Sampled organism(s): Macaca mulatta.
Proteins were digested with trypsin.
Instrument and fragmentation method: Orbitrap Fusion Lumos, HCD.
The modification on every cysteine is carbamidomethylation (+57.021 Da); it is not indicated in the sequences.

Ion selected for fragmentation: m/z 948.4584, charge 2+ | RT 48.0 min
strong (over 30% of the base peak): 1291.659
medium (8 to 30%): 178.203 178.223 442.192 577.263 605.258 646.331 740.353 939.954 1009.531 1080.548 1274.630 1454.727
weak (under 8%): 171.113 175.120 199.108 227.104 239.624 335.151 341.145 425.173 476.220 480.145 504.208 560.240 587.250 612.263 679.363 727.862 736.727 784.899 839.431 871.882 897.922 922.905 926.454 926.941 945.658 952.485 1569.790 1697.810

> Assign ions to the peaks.
171.113 (a2), 175.120 (y1), 199.108 (b2), 227.104 (internal-PE), 335.151 (y2), 341.145 (internal-PEN), 425.173 (b4-NH3), 442.192 (b4), 504.208 (internal-PENY), 577.263 (a5), 587.250 (b5-H2O), 605.258 (b5), 612.263 (y4), 646.331 (y11(2+)), 727.862 (y12(2+)), 740.353 (y5), 784.899 (y13(2+)), 839.431 (y6), 897.922 (y15(2+)), 939.954 (parent-NH3(2+)), 952.485 (y7), 1009.531 (y8), 1080.548 (y9), 1274.630 (y11-NH3), 1291.659 (y11), 1454.727 (y12), 1697.810 (y14)

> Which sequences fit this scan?
* TPENYPNAGLVKNYCR 99%